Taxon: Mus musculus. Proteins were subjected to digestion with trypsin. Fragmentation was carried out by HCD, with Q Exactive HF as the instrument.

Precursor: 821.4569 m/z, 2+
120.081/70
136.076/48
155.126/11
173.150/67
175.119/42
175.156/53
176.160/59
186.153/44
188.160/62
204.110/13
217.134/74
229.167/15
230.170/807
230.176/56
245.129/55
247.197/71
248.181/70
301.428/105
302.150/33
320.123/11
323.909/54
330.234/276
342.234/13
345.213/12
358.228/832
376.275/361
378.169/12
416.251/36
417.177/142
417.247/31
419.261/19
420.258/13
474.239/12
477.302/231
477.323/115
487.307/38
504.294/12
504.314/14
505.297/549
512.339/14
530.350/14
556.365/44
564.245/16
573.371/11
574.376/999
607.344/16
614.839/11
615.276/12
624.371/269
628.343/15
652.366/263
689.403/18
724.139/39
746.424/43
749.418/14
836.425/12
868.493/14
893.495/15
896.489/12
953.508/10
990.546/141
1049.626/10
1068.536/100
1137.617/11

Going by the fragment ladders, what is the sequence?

In neutral form, the 2+ precursor at m/z 821.4569 has a mass of 1640.899 Da.

y series, read from the C-terminus, beginning at water plus a proton (19.018):
y1 376.275: +357.257 = K(+229.16)
y2 477.323: +101.048 = T
y3 574.376: +97.053 = P
y4 689.403: +115.027 = D
y5 746.424: +57.021 = G
y6 893.495: +147.071 = F
y7 990.546: +97.051 = P
y8 1137.617: +147.071 = F
End of the y ladder to MH+: 504.29 = tentatively F + Q, after taking off the terminal +229.16, order unknown

b series from the N-terminal end, starting value H+ (1.007):
b1 358.228: +357.221 = Q with the terminal +229.16
b2 505.297: +147.069 = F
b3 652.366: +147.069 = F
b4 749.418: +97.052 = P
b5 896.489: +147.071 = F
b6 953.508: +57.019 = G
b7 1068.536: +115.028 = D
Subtracting water and the last b ion from MH+: 555.36 = a stretch of undetermined residues

Record: peptide [TMT6plex]-QFFPFGDPTK[TMT6plex], matched; mass 1640.897 Da, calculated.

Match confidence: 99%
Explained peaks: 120.081 -> immonium F, 217.134 -> FP-28 internal, 230.170 -> cleaved tag, 245.129 -> FP internal, 302.150 -> PFG internal, 320.123 -> FGD internal, 330.234 -> a1, 358.228 -> b1, 376.275 -> y1, 417.177 -> PFGD internal, 477.302 -> a2, 477.323 -> y2, 505.297 -> b2, 556.365 -> y3-18, 574.376 -> y3, 615.276 -> PFGDPT internal, 624.371 -> a3, 652.366 -> b3, 689.403 -> y4, 746.424 -> y5, 749.418 -> b4, 868.493 -> a5, 893.495 -> y6, 896.489 -> b5, 953.508 -> b6, 990.546 -> y7, 1068.536 -> b7, 1137.617 -> y8